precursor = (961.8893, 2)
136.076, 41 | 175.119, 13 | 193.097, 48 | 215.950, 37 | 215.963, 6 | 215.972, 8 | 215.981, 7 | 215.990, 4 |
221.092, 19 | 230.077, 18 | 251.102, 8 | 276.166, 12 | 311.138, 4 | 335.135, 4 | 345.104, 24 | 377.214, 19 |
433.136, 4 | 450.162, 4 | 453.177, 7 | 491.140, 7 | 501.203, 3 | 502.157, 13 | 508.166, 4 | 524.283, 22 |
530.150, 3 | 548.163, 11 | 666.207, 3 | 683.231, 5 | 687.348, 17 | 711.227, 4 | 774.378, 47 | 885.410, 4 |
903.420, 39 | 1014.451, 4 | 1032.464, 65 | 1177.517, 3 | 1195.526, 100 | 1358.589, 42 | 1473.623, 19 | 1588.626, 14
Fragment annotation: 175.119 y1, 276.166 y2, 377.214 y3, 524.283 y4, 687.348 y5, 774.378 y6, 903.420 y7, 1032.464 y8, 1195.526 y9, 1358.589 y10, 1473.623 y11, 221.092 b2, 335.135 b3, 450.162 b4, 885.410 y7-18, 1014.451 y8-18, 1177.517 y9-18, 433.136 b4-17, 548.163 b5-17, 711.227 b6-17, 193.097 a2, 230.077 int. ND, 251.102 int. SY, 311.138 int. YF, 345.104 int. NDD, 508.166 int. YNDD, 136.076 immonium Y
First choice: GYNDDYYEESYFTTR (confidence 99%)
PTMs: none | Elemental formula: C86H111N19O32 | Monoisotopic mass: 1921.7643 Da | Cleavages seen: 13 of 14 | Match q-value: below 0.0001 | Organism: Homo sapiens | Precursor neutral mass: 1921.764 Da

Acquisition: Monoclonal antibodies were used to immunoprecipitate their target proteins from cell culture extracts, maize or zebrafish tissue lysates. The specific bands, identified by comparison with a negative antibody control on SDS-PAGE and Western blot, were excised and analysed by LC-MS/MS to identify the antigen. Conditions of this sample: material: SDS-PAGE gel band of immunoprecipitate; treatment: immunoprecipitation with monoclonal antibody; extract: antibody pull-down, in-gel digest. Peptides were produced with trypsin as the protease. Tandem mass spectra were obtained by HCD.